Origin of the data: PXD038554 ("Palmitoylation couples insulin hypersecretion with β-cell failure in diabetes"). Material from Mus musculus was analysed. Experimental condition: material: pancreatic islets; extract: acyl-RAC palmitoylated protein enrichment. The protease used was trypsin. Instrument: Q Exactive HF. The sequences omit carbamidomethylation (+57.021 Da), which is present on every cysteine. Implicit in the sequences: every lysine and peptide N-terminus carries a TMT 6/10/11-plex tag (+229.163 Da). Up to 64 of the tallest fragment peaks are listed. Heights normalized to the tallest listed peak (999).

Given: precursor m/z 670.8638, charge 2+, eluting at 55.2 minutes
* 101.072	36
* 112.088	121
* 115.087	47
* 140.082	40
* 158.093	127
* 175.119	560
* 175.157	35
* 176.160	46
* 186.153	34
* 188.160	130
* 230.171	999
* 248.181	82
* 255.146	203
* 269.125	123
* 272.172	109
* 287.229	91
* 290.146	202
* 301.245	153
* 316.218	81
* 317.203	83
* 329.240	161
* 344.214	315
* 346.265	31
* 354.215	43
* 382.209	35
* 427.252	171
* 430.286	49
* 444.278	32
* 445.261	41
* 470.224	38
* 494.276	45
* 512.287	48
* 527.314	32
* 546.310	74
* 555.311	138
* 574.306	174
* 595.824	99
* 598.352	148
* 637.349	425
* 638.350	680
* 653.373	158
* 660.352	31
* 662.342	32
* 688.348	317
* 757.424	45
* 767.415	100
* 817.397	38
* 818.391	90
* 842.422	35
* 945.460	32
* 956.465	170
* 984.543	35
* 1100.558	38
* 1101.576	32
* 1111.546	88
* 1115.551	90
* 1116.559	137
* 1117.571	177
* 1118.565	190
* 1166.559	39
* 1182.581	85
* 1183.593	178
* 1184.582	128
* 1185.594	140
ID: SQENPGNLPR
Certainty: confident
Chemical formula: C53[13C]4H94N17[15N]O19
Monoisotopic mass: 1339.7047 Da
Matched intensity: 44%
Backbone bonds with an ion: 8 of 9
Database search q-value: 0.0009
Neutral mass: 1339.713 Da
Peaks accounted for:
230.171,whole tag
175.119,y1
688.348,b4
255.146,y2-NH3
574.306,b3
427.252,b2-H2O
956.465,b7
653.373,y6
158.093,y1-NH3
269.125,NPG internal
112.088,imm. R-NH3
272.172,y2
767.415,y7
317.203,b1
546.310,a3
445.261,b2
101.072,imm. Q
842.422,b6
382.209,PGNL internal
662.342,parent-NH3^2
660.352,a4